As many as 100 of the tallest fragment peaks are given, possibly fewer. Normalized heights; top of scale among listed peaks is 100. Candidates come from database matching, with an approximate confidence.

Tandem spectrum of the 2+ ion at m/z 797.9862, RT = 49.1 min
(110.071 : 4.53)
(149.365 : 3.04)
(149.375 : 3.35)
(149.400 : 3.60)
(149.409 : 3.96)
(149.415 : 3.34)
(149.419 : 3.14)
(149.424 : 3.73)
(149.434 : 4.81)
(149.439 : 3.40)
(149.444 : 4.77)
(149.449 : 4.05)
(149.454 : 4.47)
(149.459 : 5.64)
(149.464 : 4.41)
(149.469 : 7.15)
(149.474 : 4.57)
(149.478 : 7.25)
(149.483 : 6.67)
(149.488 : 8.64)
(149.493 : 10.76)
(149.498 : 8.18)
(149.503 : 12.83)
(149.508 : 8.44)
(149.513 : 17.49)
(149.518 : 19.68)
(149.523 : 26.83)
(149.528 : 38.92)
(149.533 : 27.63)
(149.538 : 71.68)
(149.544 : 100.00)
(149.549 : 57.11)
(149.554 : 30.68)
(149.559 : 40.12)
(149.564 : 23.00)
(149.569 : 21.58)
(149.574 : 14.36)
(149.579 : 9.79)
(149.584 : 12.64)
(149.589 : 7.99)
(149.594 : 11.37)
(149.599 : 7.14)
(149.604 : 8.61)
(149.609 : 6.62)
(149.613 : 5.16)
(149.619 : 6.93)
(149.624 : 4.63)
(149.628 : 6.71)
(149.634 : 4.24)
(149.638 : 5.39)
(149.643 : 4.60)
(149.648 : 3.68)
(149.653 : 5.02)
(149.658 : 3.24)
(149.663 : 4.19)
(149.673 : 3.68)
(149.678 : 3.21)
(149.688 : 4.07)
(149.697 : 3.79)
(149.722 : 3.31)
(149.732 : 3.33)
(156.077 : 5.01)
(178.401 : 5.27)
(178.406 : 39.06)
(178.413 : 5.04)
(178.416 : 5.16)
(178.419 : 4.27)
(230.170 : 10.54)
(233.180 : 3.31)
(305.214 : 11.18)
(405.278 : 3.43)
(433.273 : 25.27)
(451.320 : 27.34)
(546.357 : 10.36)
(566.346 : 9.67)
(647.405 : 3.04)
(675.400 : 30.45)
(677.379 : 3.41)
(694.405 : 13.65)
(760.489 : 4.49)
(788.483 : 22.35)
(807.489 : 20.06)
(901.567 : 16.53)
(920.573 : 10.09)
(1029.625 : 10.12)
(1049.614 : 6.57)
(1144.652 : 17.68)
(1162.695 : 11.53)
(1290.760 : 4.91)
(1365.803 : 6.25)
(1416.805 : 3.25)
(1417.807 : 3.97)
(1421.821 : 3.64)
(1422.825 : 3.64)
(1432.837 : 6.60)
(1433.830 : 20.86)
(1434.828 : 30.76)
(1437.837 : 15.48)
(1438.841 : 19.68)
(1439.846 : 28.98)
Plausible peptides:
* [+304.2071]-QLEILQDK[+304.2071] 99%
Mods: a TMTpro tag on the N-terminus and a TMTpro tag on K8
Calculated monoisotopic mass: 1593.9587 Da
Precursor error: -0.5 ppm
Intensity explained: 21%
Precursor neutral mass: 1593.958 Da
Order taken from the database: none
Marked peaks: y1 (451.320) | y2 (566.346) | y3 (694.405) | y4 (807.489) | y5 (920.573) | y6 (1049.614) | y7 (1162.695) | b1 (433.273) | b2 (546.357) | b3 (675.400) | b4 (788.483) | b5 (901.567) | b6 (1029.625) | b7 (1144.652) | y3-NH3 (677.379) | a1 (405.278) | a3 (647.405) | a4 (760.489) | whole tag (305.214)

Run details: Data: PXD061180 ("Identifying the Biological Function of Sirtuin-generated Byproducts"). The analysed material came from Homo sapiens. Sample details: strain: HCT116; material: cell lysate; extract: soluble fraction after 48-58 °C heat gradient; multiplexed treatments: water control, O-acetyl-ADP-ribose, ADP-ribose, nicotinamide, NAD, AMP (1 mM each). The digest was prepared with trypsin. MS2 spectra: HCD, acquired on Orbitrap Fusion Lumos.